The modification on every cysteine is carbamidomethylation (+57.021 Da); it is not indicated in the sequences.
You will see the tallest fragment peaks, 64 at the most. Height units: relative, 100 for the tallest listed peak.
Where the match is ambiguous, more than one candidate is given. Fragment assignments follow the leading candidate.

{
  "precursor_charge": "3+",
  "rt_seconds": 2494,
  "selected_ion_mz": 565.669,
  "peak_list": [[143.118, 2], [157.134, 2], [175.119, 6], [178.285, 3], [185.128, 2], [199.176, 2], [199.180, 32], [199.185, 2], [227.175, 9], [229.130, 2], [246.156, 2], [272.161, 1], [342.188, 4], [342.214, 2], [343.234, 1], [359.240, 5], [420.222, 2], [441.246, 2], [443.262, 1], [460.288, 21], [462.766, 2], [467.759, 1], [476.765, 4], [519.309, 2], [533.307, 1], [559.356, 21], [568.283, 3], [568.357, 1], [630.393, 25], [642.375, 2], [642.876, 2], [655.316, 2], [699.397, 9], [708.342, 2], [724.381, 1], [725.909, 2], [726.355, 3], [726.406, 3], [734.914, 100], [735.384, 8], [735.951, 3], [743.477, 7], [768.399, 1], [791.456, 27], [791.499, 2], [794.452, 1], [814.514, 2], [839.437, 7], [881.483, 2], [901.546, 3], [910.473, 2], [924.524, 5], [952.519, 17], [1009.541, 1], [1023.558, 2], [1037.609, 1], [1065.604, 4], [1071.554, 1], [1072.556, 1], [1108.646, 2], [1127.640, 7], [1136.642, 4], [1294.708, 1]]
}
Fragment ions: y1 +R (175.119), y2 +A (246.156), y3 +L (359.240), y4 +T (460.288), y5 +V (559.356), y6 +A (630.393), y7 +L (743.477), y8 +A (814.514), y9 +S (901.546), y11 +PE (1127.640), y12²⁺ +R (642.375), y13²⁺ +N (699.397), y14²⁺ +A (734.914), y15²⁺ +L (791.456), b2 +LL (227.175), b5 +ANR (568.357), b7 +PE (794.452), b8 +S (881.483), b8²⁺ (441.246), b9 +A (952.519), b9²⁺ (476.765), b10 +L (1065.604), b10²⁺ (533.307), b11 +A (1136.642), y2-NH3 (229.130), y3-NH3 (342.214), y4-NH3 (443.262), y14-H2O²⁺ (725.909), y14-NH3²⁺ (726.406), b9-H2O²⁺ (467.759), a2 (199.180), a9 (924.524), a10 (1037.609), a11 (1108.646), int. LA-CO (157.134), int. LA (185.128), int. SAL (272.161), int. ANR (342.188), y12²⁺ iso1 (642.876)
Match: LLANRPESALAVTLAR 99%
PTMs: none; Theoretical neutral mass: 1693.9839 Da; Matched intensity: 86%; Backbone bonds with an ion: 14 of 15; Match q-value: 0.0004; Source protein: Bifunctional protein PutA (putA, P09546); Protein's organism: Escherichia coli; Residues the ladder does not order: P6-E7

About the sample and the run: In terms of species, the sample is from Escherichia coli. Conditions of this sample: run type: fraction series; strain: K12; material: affinity pull-down eluate from cell lysate; genotype: SPA-tagged yacL; treatment: anti-FLAG pull-down, bait YacL; extract: sulfo-SDA crosslinked tryptic peptides, peptide size exclusion fraction; fraction: SEC fraction 09. The digest was prepared with trypsin. MS instrument: Orbitrap Fusion Lumos.